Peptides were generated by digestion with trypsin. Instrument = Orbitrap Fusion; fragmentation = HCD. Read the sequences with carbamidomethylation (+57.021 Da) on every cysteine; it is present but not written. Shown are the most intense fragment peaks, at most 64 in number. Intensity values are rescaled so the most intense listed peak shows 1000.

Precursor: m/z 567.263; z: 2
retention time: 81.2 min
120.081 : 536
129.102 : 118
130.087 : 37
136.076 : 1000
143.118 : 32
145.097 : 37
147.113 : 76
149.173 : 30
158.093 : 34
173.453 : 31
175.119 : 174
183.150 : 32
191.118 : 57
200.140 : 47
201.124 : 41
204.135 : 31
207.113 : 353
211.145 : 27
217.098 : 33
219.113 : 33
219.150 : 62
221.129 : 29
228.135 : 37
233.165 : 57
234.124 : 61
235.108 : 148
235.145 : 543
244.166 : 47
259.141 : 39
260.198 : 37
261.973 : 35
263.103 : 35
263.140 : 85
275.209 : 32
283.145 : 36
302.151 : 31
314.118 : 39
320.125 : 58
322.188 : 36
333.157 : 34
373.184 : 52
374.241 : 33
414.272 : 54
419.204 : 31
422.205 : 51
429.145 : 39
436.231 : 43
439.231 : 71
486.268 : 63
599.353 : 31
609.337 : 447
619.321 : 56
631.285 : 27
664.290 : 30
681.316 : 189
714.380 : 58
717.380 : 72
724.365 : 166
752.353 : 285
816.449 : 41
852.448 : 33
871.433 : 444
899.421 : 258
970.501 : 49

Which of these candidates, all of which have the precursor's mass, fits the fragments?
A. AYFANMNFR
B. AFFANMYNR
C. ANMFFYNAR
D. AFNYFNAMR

A fits best.

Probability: 99%
Peak identities: 120.081 imm F | 136.076 imm Y | 158.093 y1-NH3 | 175.119 y1 | 191.118 internal FA-CO | 207.113 a2 | 217.098 b2-H2O | 219.113 internal FA | 235.108 b2 | 322.188 y2 | 333.157 internal FAN | 419.204 y3-NH3 | 436.231 y3 | 664.290 y5-NH3 | 681.316 y5 | 752.353 y6 | 899.421 y7